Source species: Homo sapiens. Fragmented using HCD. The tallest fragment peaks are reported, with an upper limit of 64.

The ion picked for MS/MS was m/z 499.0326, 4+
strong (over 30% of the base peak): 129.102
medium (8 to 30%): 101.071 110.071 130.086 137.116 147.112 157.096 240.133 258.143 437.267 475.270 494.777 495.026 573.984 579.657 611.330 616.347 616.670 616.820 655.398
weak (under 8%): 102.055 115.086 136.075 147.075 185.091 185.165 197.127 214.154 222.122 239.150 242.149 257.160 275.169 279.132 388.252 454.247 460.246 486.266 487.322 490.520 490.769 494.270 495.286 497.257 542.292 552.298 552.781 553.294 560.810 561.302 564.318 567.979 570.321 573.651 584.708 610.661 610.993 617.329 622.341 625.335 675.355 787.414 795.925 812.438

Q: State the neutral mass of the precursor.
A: 1992.101 Da, found by subtracting 1.00728 from the m/z and multiplying the difference by 4.

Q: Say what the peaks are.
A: 147.112 y1 | 275.169 y2 | 388.252 y3 | 487.322 y4 | 475.270 y11+++ | 812.438 y13++ | 579.657 y14+++ | 622.341 y15+++ | 257.160 b2 | 570.321 b5 | 560.810 b9++ | 625.335 b10++ | 573.651 b14+++ | 616.347 b15+++ | 129.102 y1-H2O | 130.086 y1-NH3 | 258.143 y2-NH3 | 561.302 y9-H2O++ | 239.150 b2-H2O | 240.133 b2-NH3 | 553.294 b5-NH3 | 552.298 b9-NH3++ | 616.820 b10-NH3++ | 494.777 p-NH3++++ | 101.071 imm(Q) | 102.055 imm(E) | 110.071 imm(H) | 495.026 p-NH3++++ M+1 | 573.984 b14+++ M+1

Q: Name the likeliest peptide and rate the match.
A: KQLAEKREHEKEVLQK (99%)

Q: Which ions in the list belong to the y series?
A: y1, y2, y3, y4, y11, y13, y14 and y15.

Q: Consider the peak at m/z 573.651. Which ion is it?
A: The ion at m/z 573.651 is b14+++, corresponding to the first 14 residues (KQLAEKREHEKEVL), charge 3+.

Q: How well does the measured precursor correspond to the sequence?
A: Using the theoretical m/z of 499.0352, one obtains an error of -5.2 ppm.

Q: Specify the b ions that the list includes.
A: b2, b5, b9, b10, b14 and b15.